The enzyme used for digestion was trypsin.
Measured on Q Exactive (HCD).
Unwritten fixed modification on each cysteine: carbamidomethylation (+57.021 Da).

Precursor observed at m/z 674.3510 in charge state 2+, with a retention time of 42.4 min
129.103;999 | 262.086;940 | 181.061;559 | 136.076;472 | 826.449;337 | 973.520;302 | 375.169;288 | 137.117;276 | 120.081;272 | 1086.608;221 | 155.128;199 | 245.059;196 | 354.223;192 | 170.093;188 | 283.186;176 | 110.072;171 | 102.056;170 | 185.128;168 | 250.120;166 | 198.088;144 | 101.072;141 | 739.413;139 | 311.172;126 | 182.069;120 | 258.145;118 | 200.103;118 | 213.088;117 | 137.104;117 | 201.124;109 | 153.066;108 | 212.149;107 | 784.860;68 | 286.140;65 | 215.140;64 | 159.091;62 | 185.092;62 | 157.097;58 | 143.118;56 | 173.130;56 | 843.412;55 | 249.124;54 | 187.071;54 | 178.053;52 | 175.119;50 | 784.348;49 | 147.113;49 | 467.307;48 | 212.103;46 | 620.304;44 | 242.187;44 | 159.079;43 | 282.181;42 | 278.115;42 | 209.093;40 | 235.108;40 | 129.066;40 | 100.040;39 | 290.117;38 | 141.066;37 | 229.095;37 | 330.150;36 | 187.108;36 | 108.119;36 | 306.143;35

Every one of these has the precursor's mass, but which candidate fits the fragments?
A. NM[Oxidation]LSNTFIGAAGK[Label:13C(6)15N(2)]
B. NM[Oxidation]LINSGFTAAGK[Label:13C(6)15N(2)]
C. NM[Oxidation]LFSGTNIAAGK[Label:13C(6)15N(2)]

NM[Oxidation]LFSGTNIAAGK[Label:13C(6)15N(2)] (C).

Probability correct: 90%
Interpreted peaks: 120.08 -> imm. F | 137.12 -> y1-18 | 155.13 -> y1 | 198.09 -> b2-64 | 200.10 -> AAG internal | 212.15 -> y2 | 245.06 -> b2-17 | 262.09 -> b2 | 283.19 -> y3 | 311.17 -> b3-64 | 354.22 -> y4 | 375.17 -> b3 | 467.31 -> y5 | 739.41 -> y8 | 826.45 -> y9 | 973.52 -> y10 | 1086.61 -> y11